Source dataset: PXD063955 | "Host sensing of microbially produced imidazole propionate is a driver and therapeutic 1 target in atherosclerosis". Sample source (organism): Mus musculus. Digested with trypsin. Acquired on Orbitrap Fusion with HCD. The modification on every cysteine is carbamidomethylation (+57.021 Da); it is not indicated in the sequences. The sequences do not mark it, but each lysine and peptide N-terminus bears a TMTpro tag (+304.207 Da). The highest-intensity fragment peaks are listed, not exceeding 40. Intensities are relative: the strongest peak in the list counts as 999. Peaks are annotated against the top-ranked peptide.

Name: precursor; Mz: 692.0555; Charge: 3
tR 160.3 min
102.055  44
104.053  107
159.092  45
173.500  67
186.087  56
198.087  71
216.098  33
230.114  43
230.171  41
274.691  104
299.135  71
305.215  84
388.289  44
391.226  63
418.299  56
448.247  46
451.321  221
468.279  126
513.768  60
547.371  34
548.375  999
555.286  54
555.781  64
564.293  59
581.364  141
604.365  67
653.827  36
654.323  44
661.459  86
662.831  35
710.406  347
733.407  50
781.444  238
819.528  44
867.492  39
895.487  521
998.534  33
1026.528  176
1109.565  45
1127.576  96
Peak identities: [(451.321, "y1+ +K"), (548.375, "y2+ +P"), (274.691, "y2++"), (661.459, "y3+ +L"), (819.528, "y5+ +SA"), (468.279, "b1+ +Y"), (581.364, "b2+ +L"), (710.406, "b3+ +E"), (781.444, "b4+ +A"), (895.487, "b5+ +N"), (1026.528, "b6+ +M"), (1127.576, "b7+ +T"), (1109.565, "b7-H2O+"), (867.492, "a5+"), (998.534, "a6+"), (186.087, "internal AN"), (198.087, "internal QS-H2O"), (216.098, "internal QS"), (230.114, "internal TQ"), (102.055, "imm. E"), (104.053, "imm. M"), (305.215, "cleaved tag")]
Call: YLEANMTQSALPK
P(correct): 99%
PTMs: only the fixed ones; Formula: C80[13C]14H154N18[15N]4O27S; Calculated monoisotopic mass: 2073.1426 Da; Intensity explained: 80%; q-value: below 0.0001; Species: Mus musculus; Observed mass: 2073.145 Da; Order not fixed by the main ion series: S9-A10